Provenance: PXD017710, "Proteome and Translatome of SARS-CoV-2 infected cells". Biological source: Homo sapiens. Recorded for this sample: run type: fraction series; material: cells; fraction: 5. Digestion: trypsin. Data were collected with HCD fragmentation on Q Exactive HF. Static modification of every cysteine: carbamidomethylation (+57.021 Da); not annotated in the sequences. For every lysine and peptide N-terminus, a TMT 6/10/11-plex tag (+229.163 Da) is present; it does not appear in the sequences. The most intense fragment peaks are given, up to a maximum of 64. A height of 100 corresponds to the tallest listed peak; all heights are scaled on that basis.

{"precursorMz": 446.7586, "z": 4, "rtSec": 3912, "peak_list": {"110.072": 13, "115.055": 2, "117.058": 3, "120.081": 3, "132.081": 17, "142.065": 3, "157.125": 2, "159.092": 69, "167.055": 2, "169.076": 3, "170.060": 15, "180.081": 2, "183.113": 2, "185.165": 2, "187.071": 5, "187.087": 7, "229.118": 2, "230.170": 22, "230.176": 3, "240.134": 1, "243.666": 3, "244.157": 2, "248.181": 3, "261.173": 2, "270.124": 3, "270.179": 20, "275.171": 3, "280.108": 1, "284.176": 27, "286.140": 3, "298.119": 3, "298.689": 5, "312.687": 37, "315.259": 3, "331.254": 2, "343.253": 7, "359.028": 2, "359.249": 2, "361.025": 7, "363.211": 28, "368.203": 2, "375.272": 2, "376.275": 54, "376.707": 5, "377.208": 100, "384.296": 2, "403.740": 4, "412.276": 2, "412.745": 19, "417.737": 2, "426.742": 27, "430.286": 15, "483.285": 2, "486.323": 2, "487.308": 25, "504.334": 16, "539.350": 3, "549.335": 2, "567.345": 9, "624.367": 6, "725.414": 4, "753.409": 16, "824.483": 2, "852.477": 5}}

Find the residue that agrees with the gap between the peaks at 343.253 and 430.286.
Measured gap 87.033 versus residue mass 87.032: a match to serine (S).

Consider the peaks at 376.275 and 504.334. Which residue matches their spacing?
The peaks are 128.059 apart, matching glutamine (Q) with residue mass 128.059.

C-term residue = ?
That is lysine (K).

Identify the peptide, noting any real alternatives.
ISHGEVLEWQK
Match probability: 99%
Other candidates: none close

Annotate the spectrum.
110.072: immonium H
159.092: immonium W
187.071: int GE
229.118: int EV
230.170: tag ion
244.157: y2-NH3++
275.171: b3-H2O++
284.176: b3++
286.140: int GEV
312.687: b4++
315.259: a1+
343.253: b1+
359.249: y1-NH3+
368.203: b5-H2O++
376.275: y1+
377.208: b5++
412.276: b2-H2O+
417.737: b6-H2O++
426.742: b6++
430.286: b2+
483.285: b7++
486.323: y2-H2O+
487.308: y2-NH3+
504.334: y2+
539.350: a3+
549.335: b3-H2O+
567.345: b3+
624.367: b4+
725.414: a5+
753.409: b5+
824.483: a6+
852.477: b6+

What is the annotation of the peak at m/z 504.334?
The peak at m/z 504.334 comes from y2+, that is, the last 2 residues (QK), charge 1+.